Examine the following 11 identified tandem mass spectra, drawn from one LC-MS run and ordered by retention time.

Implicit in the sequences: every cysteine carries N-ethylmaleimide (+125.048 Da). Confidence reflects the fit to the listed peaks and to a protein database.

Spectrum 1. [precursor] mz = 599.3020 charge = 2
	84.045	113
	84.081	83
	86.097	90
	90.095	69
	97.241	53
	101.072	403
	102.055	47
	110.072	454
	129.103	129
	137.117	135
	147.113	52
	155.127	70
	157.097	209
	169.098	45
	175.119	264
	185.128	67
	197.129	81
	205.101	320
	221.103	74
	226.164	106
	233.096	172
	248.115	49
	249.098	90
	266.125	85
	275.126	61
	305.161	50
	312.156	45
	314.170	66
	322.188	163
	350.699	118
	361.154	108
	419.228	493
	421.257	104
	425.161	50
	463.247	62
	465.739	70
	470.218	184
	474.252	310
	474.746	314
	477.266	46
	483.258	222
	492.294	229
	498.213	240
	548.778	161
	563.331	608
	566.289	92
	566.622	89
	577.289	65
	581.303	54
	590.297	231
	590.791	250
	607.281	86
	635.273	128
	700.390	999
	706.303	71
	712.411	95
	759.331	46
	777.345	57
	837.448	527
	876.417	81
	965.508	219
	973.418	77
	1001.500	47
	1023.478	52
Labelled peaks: 175.119 = y(1) | 322.188 = y(2) | 421.257 = y(3) | 492.294 = y(4) | 563.331 = y(5) | 700.390 = y(6) | 350.699 = y(6)²⁺ | 837.448 = y(7) | 419.228 = y(7)²⁺ | 965.508 = y(8) | 483.258 = y(8)²⁺ | 548.778 = y(9)²⁺ | 233.096 = b(2) | 361.154 = b(3) | 498.213 = b(4) | 635.273 = b(5) | 706.303 = b(6) | 777.345 = b(7) | 876.417 = b(8) | 1023.478 = b(9) | 305.161 = y(2)-NH3 | 474.746 = y(8)-NH3²⁺ | 759.331 = b(7)-H2O | 205.101 = a(2) | 470.218 = a(4) | 607.281 = a(5) | 590.297 = precursor-H2O²⁺ | 590.791 = precursor-NH3²⁺ | 266.125 = QH internal | 275.126 = HH internal | 84.045 = Q-NH3 immonium | 101.072 = Q immonium | 110.072 = H immonium
Peptide: TMQHHAAVFR
ID confidence: 99%

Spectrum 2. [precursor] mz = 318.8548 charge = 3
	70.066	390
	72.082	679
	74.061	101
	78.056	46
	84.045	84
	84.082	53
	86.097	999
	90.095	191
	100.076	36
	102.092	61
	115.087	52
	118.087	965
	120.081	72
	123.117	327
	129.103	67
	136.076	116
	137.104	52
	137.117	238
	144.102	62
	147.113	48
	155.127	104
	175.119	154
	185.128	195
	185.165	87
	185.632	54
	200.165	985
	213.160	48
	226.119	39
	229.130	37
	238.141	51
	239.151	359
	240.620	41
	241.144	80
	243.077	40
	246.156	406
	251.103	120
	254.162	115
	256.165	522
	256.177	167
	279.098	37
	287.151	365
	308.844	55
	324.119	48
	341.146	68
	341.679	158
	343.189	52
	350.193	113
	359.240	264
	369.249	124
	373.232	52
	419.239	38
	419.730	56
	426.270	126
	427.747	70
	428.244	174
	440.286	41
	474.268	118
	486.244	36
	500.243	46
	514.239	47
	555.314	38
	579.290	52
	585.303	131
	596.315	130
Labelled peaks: 175.119 = y(1) | 246.156 = y(2) | 359.240 = y(3) | 474.268 = y(4) | 350.193 = y(6)²⁺ | 428.244 = y(7)²⁺ | 256.177 = b(2) | 596.315 = b(5) | 229.130 = y(2)-NH3 | 585.303 = y(5)-NH3 | 341.679 = y(6)-NH3²⁺ | 419.239 = y(7)-H2O²⁺ | 419.730 = y(7)-NH3²⁺ | 239.151 = b(2)-NH3 | 579.290 = b(5)-NH3 | 185.128 = LA internal | 226.119 = PQ internal | 254.162 = RP internal | 341.146 = PQD internal | 70.066 = P immonium | 72.082 = V immonium | 84.045 = Q-NH3 immonium | 86.097 = L/I immonium
Peptide: VRPQDLAR
ID confidence: 99%

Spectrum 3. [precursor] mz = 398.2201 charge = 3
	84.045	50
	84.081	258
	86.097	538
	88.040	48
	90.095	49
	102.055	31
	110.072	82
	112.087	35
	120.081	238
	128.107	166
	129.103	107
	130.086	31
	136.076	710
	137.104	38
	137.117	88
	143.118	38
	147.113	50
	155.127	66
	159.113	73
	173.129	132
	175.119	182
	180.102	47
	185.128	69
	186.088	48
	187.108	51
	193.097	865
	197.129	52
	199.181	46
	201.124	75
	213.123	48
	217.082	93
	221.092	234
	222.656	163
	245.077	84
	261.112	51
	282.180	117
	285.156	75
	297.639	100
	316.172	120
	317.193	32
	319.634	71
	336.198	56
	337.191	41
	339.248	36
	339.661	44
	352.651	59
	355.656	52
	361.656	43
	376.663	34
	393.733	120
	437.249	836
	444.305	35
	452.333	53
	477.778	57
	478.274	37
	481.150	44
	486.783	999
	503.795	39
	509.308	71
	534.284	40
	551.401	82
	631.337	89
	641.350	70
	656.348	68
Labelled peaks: 175.119 = y(1) | 444.305 = y(3) | 222.656 = y(3)²⁺ | 337.191 = y(5)²⁺ | 393.733 = y(6)²⁺ | 437.249 = y(7)²⁺ | 486.783 = y(8)²⁺ | 221.092 = b(2) | 656.348 = y(5)-NH3 | 477.778 = y(8)-H2O²⁺ | 478.274 = y(8)-NH3²⁺ | 193.097 = a(2) | 159.113 = VS-CO internal | 173.129 = SI-CO internal | 187.108 = VS internal | 201.124 = SI internal | 86.097 = L/I immonium | 88.040 = D immonium | 112.087 = R-NH3 immonium | 136.076 = Y immonium
Peptide: GYVSINDIRR
ID confidence: 99%

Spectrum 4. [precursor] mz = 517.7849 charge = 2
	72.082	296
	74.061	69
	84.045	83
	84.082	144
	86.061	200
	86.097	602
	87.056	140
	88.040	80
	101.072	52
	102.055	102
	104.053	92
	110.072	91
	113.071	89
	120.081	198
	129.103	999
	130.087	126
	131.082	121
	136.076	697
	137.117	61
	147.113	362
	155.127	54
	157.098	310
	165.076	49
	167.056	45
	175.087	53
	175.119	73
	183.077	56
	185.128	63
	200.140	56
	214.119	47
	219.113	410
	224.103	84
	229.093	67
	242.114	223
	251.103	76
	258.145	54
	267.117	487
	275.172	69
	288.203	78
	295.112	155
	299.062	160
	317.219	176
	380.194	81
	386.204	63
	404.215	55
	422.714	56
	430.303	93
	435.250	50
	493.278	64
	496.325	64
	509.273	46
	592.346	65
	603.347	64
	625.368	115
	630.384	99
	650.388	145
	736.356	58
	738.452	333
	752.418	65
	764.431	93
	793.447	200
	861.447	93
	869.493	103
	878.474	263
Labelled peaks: 147.113 = y(1) | 317.219 = y(3) | 430.303 = y(4) | 650.388 = y(6) | 764.431 = y(7) | 878.474 = y(8) | 157.098 = b(2) | 130.087 = y(1)-NH3 | 861.447 = y(8)-NH3 | 129.103 = a(2) | 509.273 = precursor-NH3²⁺ | 214.119 = VN internal | 229.093 = NN internal | 72.082 = V immonium | 84.082 = K-NH3 immonium | 86.097 = L/I immonium | 87.056 = N immonium | 136.076 = Y immonium
Peptide: GVNNGYLGLK
ID confidence: 99%

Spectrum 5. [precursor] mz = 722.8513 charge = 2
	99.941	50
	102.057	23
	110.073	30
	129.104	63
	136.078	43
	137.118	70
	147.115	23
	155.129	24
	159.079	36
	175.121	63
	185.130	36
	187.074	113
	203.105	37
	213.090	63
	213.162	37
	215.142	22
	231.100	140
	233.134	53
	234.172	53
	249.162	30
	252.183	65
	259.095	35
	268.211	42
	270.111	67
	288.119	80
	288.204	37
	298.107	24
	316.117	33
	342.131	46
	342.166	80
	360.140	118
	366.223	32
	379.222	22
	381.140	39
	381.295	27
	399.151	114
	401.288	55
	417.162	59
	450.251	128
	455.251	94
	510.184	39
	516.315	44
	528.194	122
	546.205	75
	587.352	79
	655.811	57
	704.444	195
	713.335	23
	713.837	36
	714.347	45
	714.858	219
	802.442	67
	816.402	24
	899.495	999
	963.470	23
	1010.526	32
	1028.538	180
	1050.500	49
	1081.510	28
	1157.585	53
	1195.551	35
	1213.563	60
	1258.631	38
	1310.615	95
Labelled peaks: 175.121 = y(1) | 288.204 = y(2) | 401.288 = y(3) | 516.315 = y(4) | 587.352 = y(5) | 802.442 = y(7) | 899.495 = y(8) | 450.251 = y(8)²⁺ | 1028.538 = y(9) | 1157.585 = y(10) | 1258.631 = y(11) | 187.074 = b(2) | 288.119 = b(3) | 417.162 = b(4) | 546.205 = b(5) | 1010.526 = y(9)-H2O | 270.111 = b(3)-H2O | 399.151 = b(4)-H2O | 528.194 = b(5)-H2O | 159.079 = a(2) | 203.105 = ET-CO internal | 213.090 = ET-H2O internal | 231.100 = ET internal | 259.095 = EE internal | 342.131 = ETE-H2O internal | 360.140 = ETE internal
Peptide: GETEEPSQADLLR
ID confidence: 99%

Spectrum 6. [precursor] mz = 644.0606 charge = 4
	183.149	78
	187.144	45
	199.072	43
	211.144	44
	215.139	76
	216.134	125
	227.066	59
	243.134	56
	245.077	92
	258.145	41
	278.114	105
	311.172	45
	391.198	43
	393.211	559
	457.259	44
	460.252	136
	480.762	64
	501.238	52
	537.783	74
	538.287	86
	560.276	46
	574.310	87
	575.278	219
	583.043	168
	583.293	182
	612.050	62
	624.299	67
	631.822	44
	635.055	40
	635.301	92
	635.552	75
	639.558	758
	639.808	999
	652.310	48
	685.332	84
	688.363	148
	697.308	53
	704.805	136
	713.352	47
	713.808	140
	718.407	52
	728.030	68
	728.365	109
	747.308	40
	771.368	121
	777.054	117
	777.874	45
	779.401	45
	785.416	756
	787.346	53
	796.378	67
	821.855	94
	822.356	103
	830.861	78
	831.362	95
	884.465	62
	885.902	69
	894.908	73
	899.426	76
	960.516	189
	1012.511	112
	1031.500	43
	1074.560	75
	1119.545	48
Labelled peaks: 460.252 = y(4) | 575.278 = y(5) | 688.363 = y(6) | 785.416 = y(7) | 393.211 = y(7)²⁺ | 457.259 = y(8)²⁺ | 574.310 = y(10)²⁺ | 631.822 = y(11)²⁺ | 713.352 = y(12)²⁺ | 777.874 = y(13)²⁺ | 652.310 = y(16)³⁺ | 685.332 = y(17)³⁺ | 728.030 = y(18)³⁺ | 777.054 = y(19)³⁺ | 583.043 = y(19)⁴⁺ | 245.077 = b(2) | 713.808 = b(11)²⁺ | 787.346 = b(12)²⁺ | 830.861 = b(13)²⁺ | 894.908 = b(14)²⁺ | 258.145 = y(2)-NH3 | 227.066 = b(2)-H2O | 501.238 = b(8)-H2O²⁺ | 704.805 = b(11)-H2O²⁺ | 821.855 = b(13)-H2O²⁺ | 885.902 = b(14)-H2O²⁺ | 639.558 = precursor-H2O⁴⁺ | 639.808 = precursor-NH3⁴⁺ | 183.149 = PL-CO internal | 211.144 = PL internal | 216.134 = SK internal | 391.198 = DFK internal | 583.293 = y(19)⁴⁺+i | 728.365 = y(18)³⁺+i | 822.356 = b(13)-H2O²⁺+i | 831.362 = b(13)²⁺+i
Peptide: EDFKVREDEYDFSKPLDGQQK
ID confidence: 99%

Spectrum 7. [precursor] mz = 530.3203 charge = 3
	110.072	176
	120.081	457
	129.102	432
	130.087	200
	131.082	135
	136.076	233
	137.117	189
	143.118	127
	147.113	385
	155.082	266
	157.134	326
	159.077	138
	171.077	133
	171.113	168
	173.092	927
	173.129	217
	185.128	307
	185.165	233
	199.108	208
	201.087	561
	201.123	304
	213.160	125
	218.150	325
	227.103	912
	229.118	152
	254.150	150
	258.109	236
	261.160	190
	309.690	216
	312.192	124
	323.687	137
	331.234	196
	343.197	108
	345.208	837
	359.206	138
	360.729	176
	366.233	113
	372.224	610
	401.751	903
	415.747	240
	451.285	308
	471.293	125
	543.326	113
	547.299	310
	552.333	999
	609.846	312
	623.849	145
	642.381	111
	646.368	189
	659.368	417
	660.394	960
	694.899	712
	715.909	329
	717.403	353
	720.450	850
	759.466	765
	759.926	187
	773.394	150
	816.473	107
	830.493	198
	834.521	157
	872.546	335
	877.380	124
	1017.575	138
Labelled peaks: 147.113 = y(1) | 218.150 = y(2) | 331.234 = y(3) | 660.394 = y(6) | 759.466 = y(7) | 872.546 = y(8) | 547.299 = b(4) | 646.368 = b(5) | 323.687 = b(5)²⁺ | 717.403 = b(6) | 359.206 = b(6)²⁺ | 830.493 = b(7) | 415.747 = b(7)²⁺ | 129.102 = y(1)-H2O | 130.087 = y(1)-NH3 | 201.123 = y(2)-NH3 | 642.381 = y(6)-H2O | 343.197 = KDV internal | 120.081 = F immonium
Peptide: RFKDVALVETVIAK
ID confidence: 99%

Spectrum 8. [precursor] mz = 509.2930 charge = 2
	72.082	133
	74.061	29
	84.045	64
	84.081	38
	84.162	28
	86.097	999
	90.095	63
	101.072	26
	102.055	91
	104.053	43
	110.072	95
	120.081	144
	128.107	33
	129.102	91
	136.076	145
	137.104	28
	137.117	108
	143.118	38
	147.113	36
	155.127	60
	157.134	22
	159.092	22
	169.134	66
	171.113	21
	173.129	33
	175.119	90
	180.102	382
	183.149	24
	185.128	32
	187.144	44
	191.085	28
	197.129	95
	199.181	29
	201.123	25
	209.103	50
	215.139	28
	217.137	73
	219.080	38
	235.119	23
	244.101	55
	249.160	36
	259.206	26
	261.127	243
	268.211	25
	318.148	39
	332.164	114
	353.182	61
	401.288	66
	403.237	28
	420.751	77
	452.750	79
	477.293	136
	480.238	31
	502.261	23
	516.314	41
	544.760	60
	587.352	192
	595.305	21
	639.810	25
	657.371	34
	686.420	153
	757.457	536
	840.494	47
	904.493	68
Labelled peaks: 175.119 = y(1) | 401.288 = y(3) | 516.314 = y(4) | 587.352 = y(5) | 686.420 = y(6) | 757.457 = y(7) | 904.493 = y(8) | 452.750 = y(8)²⁺ | 261.127 = b(2) | 332.164 = b(3) | 840.494 = y(8)-CH4SO | 420.751 = y(8)-CH4SO²⁺ | 197.129 = b(2)-CH4SO | 477.293 = precursor-CH4SO²⁺ | 143.118 = AV-CO internal | 171.113 = AV internal | 191.085 = M[Oxidation]A-CO internal | 219.080 = M[Oxidation]A internal | 318.148 = M[Oxidation]AV internal | 72.082 = V immonium | 86.097 = L/I immonium | 104.053 = M immonium
Peptide: IM[Oxidation]AVADLLR
ID confidence: 99%

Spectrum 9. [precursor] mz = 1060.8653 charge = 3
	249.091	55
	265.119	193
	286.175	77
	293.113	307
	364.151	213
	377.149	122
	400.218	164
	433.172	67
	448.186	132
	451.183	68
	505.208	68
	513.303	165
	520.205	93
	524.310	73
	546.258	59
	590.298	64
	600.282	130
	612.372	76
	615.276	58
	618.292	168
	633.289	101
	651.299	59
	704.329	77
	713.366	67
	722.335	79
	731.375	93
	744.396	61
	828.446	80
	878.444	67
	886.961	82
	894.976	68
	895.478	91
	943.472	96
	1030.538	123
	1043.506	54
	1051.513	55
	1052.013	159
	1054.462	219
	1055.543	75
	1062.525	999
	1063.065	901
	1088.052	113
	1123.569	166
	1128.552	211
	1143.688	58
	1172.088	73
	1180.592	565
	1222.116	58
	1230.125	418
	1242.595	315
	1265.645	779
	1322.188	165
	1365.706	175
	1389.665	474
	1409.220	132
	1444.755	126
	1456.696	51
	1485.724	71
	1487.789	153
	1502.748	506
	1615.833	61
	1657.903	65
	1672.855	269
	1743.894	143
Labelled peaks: 524.310 = y(4) | 1143.688 = y(9) | 1487.789 = y(13) | 744.396 = y(13)²⁺ | 1657.903 = y(15) | 1030.538 = y(19)²⁺ | 1088.052 = y(20)²⁺ | 1123.569 = y(21)²⁺ | 1180.592 = y(22)²⁺ | 1230.125 = y(23)²⁺ | 1265.645 = y(24)²⁺ | 1322.188 = y(25)²⁺ | 1365.706 = y(26)²⁺ | 1409.220 = y(27)²⁺ | 293.113 = b(2) | 364.151 = b(3) | 451.183 = b(4) | 651.299 = b(6) | 722.335 = b(7) | 1172.088 = y(22)-NH3²⁺ | 433.172 = b(4)-H2O | 520.205 = b(5)-H2O | 633.289 = b(6)-H2O | 704.329 = b(7)-H2O | 265.119 = a(2)
Peptide: YEASSIAVNADTSDVAVGGDDQKLHIYTLK
ID confidence: 90%

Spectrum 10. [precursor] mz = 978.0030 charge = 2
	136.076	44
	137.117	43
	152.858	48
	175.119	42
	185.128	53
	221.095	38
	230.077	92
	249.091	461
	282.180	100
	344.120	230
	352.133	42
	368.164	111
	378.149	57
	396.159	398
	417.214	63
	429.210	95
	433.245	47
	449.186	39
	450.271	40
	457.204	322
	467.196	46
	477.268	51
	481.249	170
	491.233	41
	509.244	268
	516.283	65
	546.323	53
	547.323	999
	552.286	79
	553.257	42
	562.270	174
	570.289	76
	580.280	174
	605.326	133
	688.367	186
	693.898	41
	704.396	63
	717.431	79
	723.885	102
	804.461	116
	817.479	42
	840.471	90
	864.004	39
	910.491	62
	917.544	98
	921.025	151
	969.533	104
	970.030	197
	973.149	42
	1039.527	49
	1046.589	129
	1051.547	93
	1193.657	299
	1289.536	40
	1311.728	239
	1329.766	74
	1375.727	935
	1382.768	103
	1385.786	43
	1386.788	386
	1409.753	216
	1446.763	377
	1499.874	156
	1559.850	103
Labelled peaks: 477.268 = y(5) | 605.326 = y(7) | 704.396 = y(8) | 817.479 = y(9) | 1051.547 = y(11) | 1375.727 = y(14) | 688.367 = y(14)²⁺ | 1446.763 = y(15) | 723.885 = y(15)²⁺ | 1559.850 = y(16) | 249.091 = b(2) | 396.159 = b(3) | 509.244 = b(4) | 580.280 = b(5) | 1311.728 = y(14)-CH4SO | 1382.768 = y(15)-CH4SO | 378.149 = b(3)-H2O | 491.233 = b(4)-H2O | 516.283 = b(5)-CH4SO | 562.270 = b(5)-H2O | 221.095 = a(2) | 368.164 = a(3) | 481.249 = a(4) | 552.286 = a(5) | 185.128 = IA internal | 282.180 = IAP internal | 417.214 = M[Oxidation]IVG internal | 433.245 = TFIA internal
Peptide: M[Oxidation]TFIAPNLSM[Oxidation]IVGASTAAK
ID confidence: 99%

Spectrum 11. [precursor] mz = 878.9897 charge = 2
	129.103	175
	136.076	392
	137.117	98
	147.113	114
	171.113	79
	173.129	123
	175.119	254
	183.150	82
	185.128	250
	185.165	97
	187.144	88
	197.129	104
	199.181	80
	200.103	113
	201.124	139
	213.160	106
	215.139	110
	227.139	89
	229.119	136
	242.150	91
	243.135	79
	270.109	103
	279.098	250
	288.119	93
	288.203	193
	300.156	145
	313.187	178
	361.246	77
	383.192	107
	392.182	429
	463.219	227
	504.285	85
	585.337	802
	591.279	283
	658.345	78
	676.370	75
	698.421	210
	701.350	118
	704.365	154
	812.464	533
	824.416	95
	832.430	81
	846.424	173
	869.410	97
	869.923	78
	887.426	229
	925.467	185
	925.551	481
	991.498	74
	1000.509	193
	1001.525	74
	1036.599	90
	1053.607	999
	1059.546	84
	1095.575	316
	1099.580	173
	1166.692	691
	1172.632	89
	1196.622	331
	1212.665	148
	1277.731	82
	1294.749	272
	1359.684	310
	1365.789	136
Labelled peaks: 175.119 = y(1) | 288.203 = y(2) | 585.337 = y(5) | 698.421 = y(6) | 812.464 = y(7) | 925.551 = y(8) | 1053.607 = y(9) | 1166.692 = y(10) | 1294.749 = y(11) | 1365.789 = y(12) | 279.098 = b(2) | 392.182 = b(3) | 463.219 = b(4) | 591.279 = b(5) | 704.365 = b(6) | 832.430 = b(7) | 1059.546 = b(9) | 1172.632 = b(10) | 1277.731 = y(11)-NH3 | 676.370 = a(6) | 185.128 = LA internal | 200.103 = AQ internal | 201.124 = DL-CO internal | 215.139 = EL-CO internal | 229.119 = DL internal | 242.150 = QI internal | 243.135 = EL internal | 300.156 = DLA internal | 313.187 = LAQ internal | 136.076 = Y immonium
Peptide: YDLAQIQLNLPAELR
ID confidence: 99%

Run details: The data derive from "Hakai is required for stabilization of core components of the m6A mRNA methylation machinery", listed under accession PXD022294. The biological material was derived from Drosophila melanogaster. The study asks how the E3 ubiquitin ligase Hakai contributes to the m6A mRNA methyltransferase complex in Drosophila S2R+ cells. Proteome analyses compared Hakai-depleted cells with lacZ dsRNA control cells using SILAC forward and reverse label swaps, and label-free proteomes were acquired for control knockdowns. Conditions of this sample: strain: S2R+; material: cells; silac mix: Hakai knockdown (heavy) vs lacZ control knockdown (light), forward. Enzymatic digestion was performed using trypsin. Fragmentation: HCD; instrument: Q Exactive Plus.